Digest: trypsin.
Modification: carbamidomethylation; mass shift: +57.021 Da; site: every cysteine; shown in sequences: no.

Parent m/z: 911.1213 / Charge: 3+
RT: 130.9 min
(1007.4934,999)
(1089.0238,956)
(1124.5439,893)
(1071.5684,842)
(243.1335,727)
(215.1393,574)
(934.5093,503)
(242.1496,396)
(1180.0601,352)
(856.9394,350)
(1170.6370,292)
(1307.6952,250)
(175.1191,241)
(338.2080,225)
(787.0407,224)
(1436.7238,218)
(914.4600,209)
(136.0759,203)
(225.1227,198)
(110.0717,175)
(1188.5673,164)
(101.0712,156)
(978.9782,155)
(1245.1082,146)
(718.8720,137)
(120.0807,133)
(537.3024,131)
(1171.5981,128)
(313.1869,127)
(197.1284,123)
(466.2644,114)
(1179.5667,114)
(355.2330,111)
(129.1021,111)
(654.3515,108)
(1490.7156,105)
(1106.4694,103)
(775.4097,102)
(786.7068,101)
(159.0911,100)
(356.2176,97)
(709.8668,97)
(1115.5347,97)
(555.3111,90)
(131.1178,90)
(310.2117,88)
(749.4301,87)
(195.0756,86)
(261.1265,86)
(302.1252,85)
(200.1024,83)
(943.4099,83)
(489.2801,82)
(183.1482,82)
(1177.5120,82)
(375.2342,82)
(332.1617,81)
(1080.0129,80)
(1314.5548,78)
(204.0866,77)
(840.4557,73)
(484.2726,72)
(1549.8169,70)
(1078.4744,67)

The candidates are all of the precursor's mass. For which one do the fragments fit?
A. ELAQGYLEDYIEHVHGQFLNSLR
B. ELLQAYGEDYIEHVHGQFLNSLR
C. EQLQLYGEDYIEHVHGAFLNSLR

The peptide is ELLQAYGEDYIEHVHGQFLNSLR (B). Count the b and y ions that match: 18 for A, 24 for B and 6 for C.

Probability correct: 99%
Peaks accounted for: 101.0712: immonium Q | 110.0717: immonium H | 120.0807: immonium F | 136.0759: immonium Y | 175.1191: y1 | 200.1024: QA internal | 215.1393: a2 | 225.1227: b2-H2O | 242.1496: LQ internal | 243.1335: b2 | 313.1869: LQA internal | 338.2080: b3-H2O | 355.2330: LLQ internal | 356.2176: b3 | 375.2342: y3 | 466.2644: b4-H2O | 484.2726: b4 | 489.2801: y4 | 537.3024: b5-H2O | 555.3111: b5 | 654.3515: y11^2 | 709.8668: y12-H2O^2 | 718.8720: y12^2 | 749.4301: y6 | 856.9394: y14^2 | 914.4600: y15^2 | 934.5093: y8 | 978.9782: y16^2 | 1007.4934: y17^2 | 1071.5684: y9 | 1080.0129: y18-H2O^2 | 1089.0238: y18^2 | 1115.5347: y19-H2O^2 | 1124.5439: y19^2 | 1170.6370: y10 | 1179.5667: y20-H2O^2 | 1180.0601: y20-NH3^2 | 1188.5673: y20^2 | 1245.1082: y21^2 | 1307.6952: y11 | 1436.7238: y12 | 1549.8169: y13